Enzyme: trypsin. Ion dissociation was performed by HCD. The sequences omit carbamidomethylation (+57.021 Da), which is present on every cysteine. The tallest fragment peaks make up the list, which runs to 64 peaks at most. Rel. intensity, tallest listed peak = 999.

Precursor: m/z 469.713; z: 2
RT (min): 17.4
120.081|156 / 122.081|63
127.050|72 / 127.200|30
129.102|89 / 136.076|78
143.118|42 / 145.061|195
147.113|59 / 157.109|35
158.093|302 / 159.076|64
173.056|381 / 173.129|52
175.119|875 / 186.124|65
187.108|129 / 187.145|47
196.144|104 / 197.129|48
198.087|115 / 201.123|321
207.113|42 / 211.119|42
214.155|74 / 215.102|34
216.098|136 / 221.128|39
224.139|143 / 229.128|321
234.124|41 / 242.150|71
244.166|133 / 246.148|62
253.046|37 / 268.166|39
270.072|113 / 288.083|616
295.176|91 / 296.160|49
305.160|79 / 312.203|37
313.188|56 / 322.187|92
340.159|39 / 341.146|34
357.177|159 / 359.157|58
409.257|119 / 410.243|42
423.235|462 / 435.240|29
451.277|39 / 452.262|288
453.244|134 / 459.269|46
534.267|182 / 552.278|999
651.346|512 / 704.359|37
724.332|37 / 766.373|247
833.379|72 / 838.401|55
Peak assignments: y4 at 552.28; y1 at 175.12; b3 at 288.08; y5 at 651.35; y3 at 423.24; b2 at 173.06; y1-NH3 at 158.09; y6 at 766.37; a2 at 145.06; y4-H2O at 534.27; immonium F at 120.08; internal-DV-CO at 187.11; b3-H2O at 270.07; y2 at 322.19; y2-NH3 at 305.16; y1-H2O at 157.11; internal-DV at 215.10
Candidates, best first:
1. DGDVETFR (confidence 0.99)
Mods: none
Elemental formula: C39H59N11O16
Calculated mass: 937.4141 Da
Bonds covered: 6 of 7
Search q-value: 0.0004
Neutral mass: 937.411 Da